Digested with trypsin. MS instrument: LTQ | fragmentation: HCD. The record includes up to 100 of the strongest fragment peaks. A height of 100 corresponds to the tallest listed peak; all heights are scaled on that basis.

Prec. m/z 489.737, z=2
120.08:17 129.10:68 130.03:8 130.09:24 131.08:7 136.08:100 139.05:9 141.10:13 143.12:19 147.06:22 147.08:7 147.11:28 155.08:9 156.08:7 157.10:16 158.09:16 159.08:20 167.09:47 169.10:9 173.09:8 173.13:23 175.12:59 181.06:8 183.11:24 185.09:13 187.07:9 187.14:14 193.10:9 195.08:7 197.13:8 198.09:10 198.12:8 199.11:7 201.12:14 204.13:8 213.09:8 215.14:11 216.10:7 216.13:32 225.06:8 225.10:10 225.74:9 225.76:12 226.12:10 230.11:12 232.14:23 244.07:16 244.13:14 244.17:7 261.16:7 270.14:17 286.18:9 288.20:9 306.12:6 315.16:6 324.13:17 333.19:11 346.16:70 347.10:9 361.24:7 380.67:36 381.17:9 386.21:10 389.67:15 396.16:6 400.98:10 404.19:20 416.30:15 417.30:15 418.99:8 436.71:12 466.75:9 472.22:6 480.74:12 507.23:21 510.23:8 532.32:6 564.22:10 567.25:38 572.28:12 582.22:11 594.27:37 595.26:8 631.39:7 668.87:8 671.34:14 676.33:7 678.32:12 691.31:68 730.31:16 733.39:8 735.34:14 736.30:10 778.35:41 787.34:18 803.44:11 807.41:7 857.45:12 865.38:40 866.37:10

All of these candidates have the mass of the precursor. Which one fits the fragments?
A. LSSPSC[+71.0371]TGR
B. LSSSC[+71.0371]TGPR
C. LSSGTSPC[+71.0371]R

A; LSSPSC[+71.0371]TGR. The number of matched b and y ions is 11 for A, 7 for B and 7 for C.

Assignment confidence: strong
Peak identities:
- y1-NH3, 158.09
- a2, 173.13
- y1, 175.12
- b2-H2O, 183.11
- b2, 201.12
- y2, 232.14
- b3-H2O, 270.14
- y3, 333.19
- y6++, 346.16
- y7-H2O++, 380.67
- y7-NH3++, 381.17
- y7++, 389.67
- prec-H2O++, 480.74
- y4, 507.23
- y5, 594.27
- y6, 691.31
- y7, 778.35
- y8, 865.38